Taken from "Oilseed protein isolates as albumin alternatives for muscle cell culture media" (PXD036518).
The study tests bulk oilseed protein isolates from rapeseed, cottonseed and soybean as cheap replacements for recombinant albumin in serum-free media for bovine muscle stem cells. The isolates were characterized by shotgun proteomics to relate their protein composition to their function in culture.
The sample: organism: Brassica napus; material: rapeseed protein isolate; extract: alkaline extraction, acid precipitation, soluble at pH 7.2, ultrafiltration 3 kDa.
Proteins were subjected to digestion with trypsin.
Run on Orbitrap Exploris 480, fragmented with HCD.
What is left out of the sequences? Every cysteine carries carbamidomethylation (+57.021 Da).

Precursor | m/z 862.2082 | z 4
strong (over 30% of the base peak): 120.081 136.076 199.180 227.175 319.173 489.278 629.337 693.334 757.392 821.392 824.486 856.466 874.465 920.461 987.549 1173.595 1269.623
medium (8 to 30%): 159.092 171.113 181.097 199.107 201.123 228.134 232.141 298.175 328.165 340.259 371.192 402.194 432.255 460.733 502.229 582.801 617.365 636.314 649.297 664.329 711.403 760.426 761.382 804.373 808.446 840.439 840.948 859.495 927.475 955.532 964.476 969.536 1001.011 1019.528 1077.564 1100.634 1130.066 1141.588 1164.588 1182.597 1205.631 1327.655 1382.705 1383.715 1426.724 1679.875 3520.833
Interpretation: LIIEQGGLYLPTFFSSPK[Lactyl]ISYVVQGM[Oxidation]GISGR - 0.75
Observed mass: 3444.804 Da
Assigned peaks:
y7 693.334
imm. Y 136.076
y8 821.392
imm. F 120.081
b9 987.549
b2 227.175
a2 199.180
y7-CH4SO 629.337
y5 489.278
y3 319.173
y9 920.461
y12 1269.623
b8 824.486
y8-CH4SO 757.392
y21++ 1173.595
y9-CH4SO 856.466
int(PK[Lactyl]) 298.175
y15++ iso1 840.948
y10 1019.528
int(VQ) 228.134
b10 1100.634
b7 711.403
int(PT-H2O) 181.097
b21-NH3++ 1205.631
y2 232.141
y17++ 927.475
y11-H2O 1164.588
y8-H2O++ 402.194
y15++ 840.439
y11 1182.597
int(GL) 171.113
b3 340.259
int(IEQ) 371.192
y8-NH3 804.373
y18++ 1001.011
y10-CH4SO 955.532
int(PT) 199.107
y11-H2O++ 582.801
y13 iso1 1383.715
y6 636.314
int(IS) 201.123
y15-CH4SO++ 808.446
y9++ 460.733
y13 1382.705
y4 432.255
y21-CH4SO++ 1141.588
int(PK[Lactyl]ISYV) 760.426
b9-H2O 969.536